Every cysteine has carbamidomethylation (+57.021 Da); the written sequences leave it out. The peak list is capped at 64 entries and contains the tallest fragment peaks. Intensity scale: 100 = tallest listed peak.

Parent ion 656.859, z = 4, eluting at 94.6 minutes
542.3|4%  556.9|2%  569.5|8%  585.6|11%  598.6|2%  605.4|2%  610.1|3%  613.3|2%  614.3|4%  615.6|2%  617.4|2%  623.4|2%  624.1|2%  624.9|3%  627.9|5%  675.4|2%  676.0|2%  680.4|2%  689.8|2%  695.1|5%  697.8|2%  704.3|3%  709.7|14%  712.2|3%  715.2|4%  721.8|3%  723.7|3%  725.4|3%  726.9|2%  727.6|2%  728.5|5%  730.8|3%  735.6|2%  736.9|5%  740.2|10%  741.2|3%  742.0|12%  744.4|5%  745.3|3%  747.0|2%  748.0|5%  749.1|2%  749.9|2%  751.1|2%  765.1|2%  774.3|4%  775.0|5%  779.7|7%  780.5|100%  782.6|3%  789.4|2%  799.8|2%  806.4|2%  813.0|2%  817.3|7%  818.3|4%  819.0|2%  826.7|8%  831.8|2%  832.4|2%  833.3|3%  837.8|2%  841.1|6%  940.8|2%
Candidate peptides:
* DGNPDFVSKSVENVIAHLRGTKKL | 0.99
Chemical formula: C115H190N34O36
Monoisotopic mass: 2623.4082 Da
Bonds covered: 3 of 23
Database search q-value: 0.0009
From protein: Pyridoxal reductase (plr1, O14295)
Protein positions: 94-117
Observed mass: 2623.407 Da
Identified fragments: [(780.5, "y21^3 or y14-H2O^2"), (709.7, "y19^3"), (740.2, "y13^2"), (832.4, "b8")]

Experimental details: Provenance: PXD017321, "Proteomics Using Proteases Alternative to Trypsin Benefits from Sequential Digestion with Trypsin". Taxon: Schizosaccharomyces pombe OY26. Data were collected with CID fragmentation on LTQ Orbitrap Elite. The fragment scans are low resolution (about ±0.5 m/z).